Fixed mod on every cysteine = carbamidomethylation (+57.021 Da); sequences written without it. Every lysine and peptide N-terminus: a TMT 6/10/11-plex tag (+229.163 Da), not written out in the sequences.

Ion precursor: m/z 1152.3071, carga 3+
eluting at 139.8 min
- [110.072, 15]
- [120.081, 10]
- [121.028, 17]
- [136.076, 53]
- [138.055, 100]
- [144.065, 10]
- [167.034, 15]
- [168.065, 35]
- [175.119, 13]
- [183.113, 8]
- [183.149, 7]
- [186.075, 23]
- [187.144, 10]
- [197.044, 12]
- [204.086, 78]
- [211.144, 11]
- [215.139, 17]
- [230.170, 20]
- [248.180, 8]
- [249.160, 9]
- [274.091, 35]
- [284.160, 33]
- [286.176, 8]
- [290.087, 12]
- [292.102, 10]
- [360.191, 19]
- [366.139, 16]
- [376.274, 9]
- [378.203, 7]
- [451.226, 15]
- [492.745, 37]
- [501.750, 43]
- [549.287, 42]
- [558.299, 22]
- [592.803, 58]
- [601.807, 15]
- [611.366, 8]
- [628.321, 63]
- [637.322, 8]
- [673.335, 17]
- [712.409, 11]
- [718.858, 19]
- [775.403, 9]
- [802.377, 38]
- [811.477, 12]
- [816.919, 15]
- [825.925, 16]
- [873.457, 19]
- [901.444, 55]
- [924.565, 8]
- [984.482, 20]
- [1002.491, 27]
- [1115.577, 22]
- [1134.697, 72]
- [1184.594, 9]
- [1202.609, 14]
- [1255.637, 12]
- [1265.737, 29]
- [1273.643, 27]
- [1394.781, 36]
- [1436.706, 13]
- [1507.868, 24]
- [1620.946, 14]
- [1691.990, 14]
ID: GGVDDEVTLSAYITIALLEMPLLVTHSIVR (99%)
Modifications: only the fixed ones
Elemental formula: C153[13C]4H261N36[15N]O47S
Precursor error: -0.0 ppm
Backbone bonds with an ion: 19 of 29
From protein: Pregnancy zone protein (LOC506828, F1MJK3)
Position in protein: 1108-1137
Taxon: Bos taurus
Precursor neutral mass: 3453.899 Da
Residues whose order the peaks leave open: G1-D5, I13-I15, P21-L22, H26-V29
Ion assignments: y10 = 1134.697, b7 = 901.444, immonium Y = 136.076, b6 = 802.377, y12 = 1394.781, y11 = 1265.737, b8 = 1002.491, b11 = 1273.643, y13 = 1507.868, b9 = 1115.577, tag ion = 230.170, b8-H2O = 984.482, int(YIT-H2O) = 360.191, b5 = 673.335, immonium H = 110.072, y14 = 1620.946, y15 = 1691.990, b10 = 1202.609, b12 = 1436.706, y1 = 175.119, y7 = 811.477, b11-H2O = 1255.637, y6 = 712.409, b10-H2O = 1184.594, y5 = 611.366, int(TIA) = 286.176, y8 = 924.565, int(YIT) = 378.203

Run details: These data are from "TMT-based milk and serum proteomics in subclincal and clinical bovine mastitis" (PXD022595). In terms of species, the sample is from Bos taurus. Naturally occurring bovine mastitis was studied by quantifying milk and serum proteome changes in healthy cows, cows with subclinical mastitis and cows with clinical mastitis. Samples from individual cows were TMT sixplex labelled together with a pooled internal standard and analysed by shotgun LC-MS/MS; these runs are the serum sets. The sample: material: serum. The digestion used trypsin. Measurements were performed with Q Exactive as the instrument.